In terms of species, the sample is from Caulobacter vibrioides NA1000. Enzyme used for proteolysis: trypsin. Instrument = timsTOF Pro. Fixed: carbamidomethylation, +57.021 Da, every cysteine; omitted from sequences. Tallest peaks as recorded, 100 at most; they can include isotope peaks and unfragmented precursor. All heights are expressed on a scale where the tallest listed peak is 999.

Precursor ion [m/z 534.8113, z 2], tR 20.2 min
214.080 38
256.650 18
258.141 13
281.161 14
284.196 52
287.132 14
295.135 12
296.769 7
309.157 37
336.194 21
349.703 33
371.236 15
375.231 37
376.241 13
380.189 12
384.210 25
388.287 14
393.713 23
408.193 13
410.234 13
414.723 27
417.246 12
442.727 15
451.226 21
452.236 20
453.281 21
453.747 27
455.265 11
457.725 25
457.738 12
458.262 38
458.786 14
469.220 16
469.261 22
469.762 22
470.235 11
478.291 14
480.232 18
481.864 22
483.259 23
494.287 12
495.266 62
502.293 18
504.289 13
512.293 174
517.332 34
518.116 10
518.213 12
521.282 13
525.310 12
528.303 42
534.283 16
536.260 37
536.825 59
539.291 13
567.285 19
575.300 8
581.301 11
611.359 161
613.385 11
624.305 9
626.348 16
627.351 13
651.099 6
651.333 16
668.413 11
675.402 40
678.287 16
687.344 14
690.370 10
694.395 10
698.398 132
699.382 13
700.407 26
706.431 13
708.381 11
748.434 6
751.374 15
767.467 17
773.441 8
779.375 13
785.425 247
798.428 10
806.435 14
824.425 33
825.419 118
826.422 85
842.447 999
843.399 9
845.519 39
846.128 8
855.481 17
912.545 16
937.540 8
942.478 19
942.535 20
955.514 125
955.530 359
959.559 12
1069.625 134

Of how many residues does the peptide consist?
10 residues in total.

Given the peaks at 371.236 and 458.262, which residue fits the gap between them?
The separation is 87.026, consistent with serine (S) at residue mass 87.032.

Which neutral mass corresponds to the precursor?
First m/z − 1.00728, then × 2: 1067.608 Da.

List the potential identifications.
LLGSSVHVTR
Confidence: very high, 99%

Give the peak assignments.
375.231 [y3]; 512.293 [y4]; 611.359 [y5]; 698.398 [y6]; 349.703 [y6++]; 785.425 [y7]; 842.447 [y8]; 955.530 [y9]; 284.196 [b3]; 371.236 [b4]; 458.262 [b5]; 694.395 [b7]; 494.287 [y4-H2O]; 495.266 [y4-NH3]; 384.210 [y7-H2O++]; 824.425 [y8-H2O]; 825.419 [y8-NH3]; 469.261 [y9-H2O++]; 469.762 [y9-NH3++]; 826.422 [y8-NH3 isotope]

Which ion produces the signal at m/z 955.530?
It is y9 at m/z 955.530: the last 9 residues (LGSSVHVTR), charge 1+.

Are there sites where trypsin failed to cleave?
The peptide contains none.